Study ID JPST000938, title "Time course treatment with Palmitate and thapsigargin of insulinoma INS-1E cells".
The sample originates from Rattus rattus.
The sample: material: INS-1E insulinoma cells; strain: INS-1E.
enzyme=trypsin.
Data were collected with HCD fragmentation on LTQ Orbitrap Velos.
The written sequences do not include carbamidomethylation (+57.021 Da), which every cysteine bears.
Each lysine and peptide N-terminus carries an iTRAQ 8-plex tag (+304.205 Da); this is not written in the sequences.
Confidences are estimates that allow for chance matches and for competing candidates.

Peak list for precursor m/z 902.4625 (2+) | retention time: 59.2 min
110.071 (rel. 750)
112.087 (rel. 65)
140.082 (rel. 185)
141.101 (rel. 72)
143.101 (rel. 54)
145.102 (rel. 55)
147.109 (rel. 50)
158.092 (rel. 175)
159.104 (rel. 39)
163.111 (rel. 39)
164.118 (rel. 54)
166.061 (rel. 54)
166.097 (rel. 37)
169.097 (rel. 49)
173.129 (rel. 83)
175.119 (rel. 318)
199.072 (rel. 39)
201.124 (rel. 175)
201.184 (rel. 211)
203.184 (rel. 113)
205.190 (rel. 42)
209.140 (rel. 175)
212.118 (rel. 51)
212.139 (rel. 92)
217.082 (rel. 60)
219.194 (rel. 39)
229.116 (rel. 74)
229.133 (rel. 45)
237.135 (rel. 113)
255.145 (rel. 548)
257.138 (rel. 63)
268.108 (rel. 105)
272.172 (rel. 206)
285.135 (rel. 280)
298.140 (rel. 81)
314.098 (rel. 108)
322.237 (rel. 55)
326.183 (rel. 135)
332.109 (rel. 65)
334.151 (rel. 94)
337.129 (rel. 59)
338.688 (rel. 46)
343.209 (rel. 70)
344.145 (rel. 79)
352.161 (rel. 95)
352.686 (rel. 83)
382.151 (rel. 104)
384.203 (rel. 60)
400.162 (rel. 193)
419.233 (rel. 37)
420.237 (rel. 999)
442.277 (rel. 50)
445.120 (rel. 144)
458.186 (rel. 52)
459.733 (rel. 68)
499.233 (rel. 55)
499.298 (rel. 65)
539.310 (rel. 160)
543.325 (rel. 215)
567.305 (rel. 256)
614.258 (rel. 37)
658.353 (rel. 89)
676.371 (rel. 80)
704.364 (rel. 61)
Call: DFHVDLDDTVAPR, secure, 99%
Chemical formula: C72[13C]7H122N21[15N]O26 | Monoisotopic mass: 1802.9106 Da | Precursor error: -0.1 ppm | Share of listed intensity explained: 71% | Source protein: DNA topoisomerase 2-alpha (Top2a, P41516) | Protein positions: 1493-1505 | Neutral mass: 1802.910 Da | Stretches of unproven order: V4-D7
Matched peaks:
110.071 (rel. 750) = H immonium
112.087 (rel. 65) = R-NH3 immonium
140.082 (rel. 185) = ?
141.101 (rel. 72) = internal AP-CO
143.101 (rel. 54) = ?
145.102 (rel. 55) = ?
147.109 (rel. 50) = ?
158.092 (rel. 175) = y1-NH3
159.104 (rel. 39) = ?
163.111 (rel. 39) = ?
164.118 (rel. 54) = ?
166.061 (rel. 54) = ?
166.097 (rel. 37) = ?
169.097 (rel. 49) = internal AP
173.129 (rel. 83) = internal TV-CO
175.119 (rel. 318) = y1
199.072 (rel. 39) = internal DT-H2O
201.124 (rel. 175) = internal TV
201.184 (rel. 211) = ?
203.184 (rel. 113) = ?
205.190 (rel. 42) = ?
209.140 (rel. 175) = internal HV-CO
212.118 (rel. 51) = ?
212.139 (rel. 92) = ?
217.082 (rel. 60) = internal DT
219.194 (rel. 39) = ?
229.116 (rel. 74) = internal DL
229.133 (rel. 45) = ?
237.135 (rel. 113) = internal HV
255.145 (rel. 548) = y2-NH3
257.138 (rel. 63) = internal FH-CO
268.108 (rel. 105) = ?
272.172 (rel. 206) = y2
285.135 (rel. 280) = internal FH
298.140 (rel. 81) = ?
314.098 (rel. 108) = internal DDT-H2O
322.237 (rel. 55) = ?
326.183 (rel. 135) = y3-NH3
332.109 (rel. 65) = internal DDT
334.151 (rel. 94) = ?
337.129 (rel. 59) = ?
338.688 (rel. 46) = ?
343.209 (rel. 70) = y3
344.145 (rel. 79) = internal DLD
352.161 (rel. 95) = internal HVD
352.686 (rel. 83) = ?
382.151 (rel. 104) = ?
384.203 (rel. 60) = internal FHV
400.162 (rel. 193) = ?
419.233 (rel. 37) = ?
420.237 (rel. 999) = b1
442.277 (rel. 50) = y4
445.120 (rel. 144) = ?
458.186 (rel. 52) = ?
459.733 (rel. 68) = ?
499.233 (rel. 55) = internal FHVD
499.298 (rel. 65) = ?
539.310 (rel. 160) = a2
543.325 (rel. 215) = y5
567.305 (rel. 256) = b2
614.258 (rel. 37) = ?
658.353 (rel. 89) = y6
676.371 (rel. 80) = a3
704.364 (rel. 61) = b3